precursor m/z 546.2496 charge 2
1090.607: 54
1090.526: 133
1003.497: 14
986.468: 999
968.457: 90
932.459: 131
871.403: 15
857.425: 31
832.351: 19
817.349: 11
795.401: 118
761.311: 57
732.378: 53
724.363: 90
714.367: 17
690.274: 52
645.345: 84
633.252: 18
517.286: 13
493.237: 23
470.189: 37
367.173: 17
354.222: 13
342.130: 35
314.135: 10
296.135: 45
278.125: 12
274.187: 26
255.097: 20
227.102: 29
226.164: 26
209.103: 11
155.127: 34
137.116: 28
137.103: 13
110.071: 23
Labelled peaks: {"y(1)-H2O": 137.12, "y(1)": 155.13, "y(2)": 226.16, "y(3)": 354.22, "y(4)": 517.29}
Proposed sequence: MDQAEYQAK[Label:13C(6)15N(2)] (moderate)
Measured neutral mass: 1090.485 Da

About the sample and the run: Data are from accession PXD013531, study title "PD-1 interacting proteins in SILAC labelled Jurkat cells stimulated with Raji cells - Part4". Organism: Homo sapiens. Experimental condition: strain: Jurkat T cells with heavy-labelled Raji B cells; material: PD-1-OST affinity-purified complexes from cell lysate; extract: Strep-Tactin affinity purification. Peptides were generated by digestion with trypsin. MS instrument: Orbitrap Fusion Lumos. Charge deconvolution was applied to those fragments whose charge was readable.